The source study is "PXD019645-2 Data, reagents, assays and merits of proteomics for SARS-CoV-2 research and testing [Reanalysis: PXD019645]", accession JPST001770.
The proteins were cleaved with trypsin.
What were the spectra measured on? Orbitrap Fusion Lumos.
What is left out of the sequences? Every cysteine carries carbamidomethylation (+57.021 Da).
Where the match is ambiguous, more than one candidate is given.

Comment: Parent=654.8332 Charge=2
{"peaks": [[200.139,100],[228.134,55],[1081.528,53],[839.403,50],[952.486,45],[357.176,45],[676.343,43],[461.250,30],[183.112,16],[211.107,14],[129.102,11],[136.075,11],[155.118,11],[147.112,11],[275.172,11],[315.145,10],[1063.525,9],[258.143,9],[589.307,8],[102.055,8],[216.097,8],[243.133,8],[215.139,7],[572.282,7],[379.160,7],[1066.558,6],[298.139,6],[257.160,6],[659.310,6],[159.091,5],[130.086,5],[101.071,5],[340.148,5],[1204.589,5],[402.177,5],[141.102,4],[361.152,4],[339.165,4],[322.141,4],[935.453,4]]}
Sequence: NLELYSQWQK 99%
PTMs: none; Chemical formula: C60H89N15O18; Calculated monoisotopic mass: 1307.6510 Da; Mass error: +0.6 ppm; Matched intensity: 92%; Bonds covered: 8 of 9
Ions assigned: a2 200.14 | b2 228.13 | y8 1081.53 | y6 839.40 | y7 952.49 | b3 357.18 | y5 676.34 | y3 461.25 | b2-NH3 211.11 | y1-H2O 129.10 | Imm-Y 136.08 | y1 147.11 | y2 275.17 | internal QW 315.15 | y8-H2O 1063.53 | y2-NH3 258.14 | y4 589.31 | Imm-E 102.06 | internal SQ 216.10 | internal LE 243.13 | internal LE-CO 215.14 | y4-NH3 572.28 | internal YSQ 379.16 | y2-H2O 257.16 | y5-NH3 659.31 | Imm-W 159.09 | y1-NH3 130.09 | Imm-Q 101.07 | b3-NH3 340.15 | internal SQW 402.18 | internal YSQ-H2O 361.15 | b3-H2O 339.17 | y7-NH3 935.45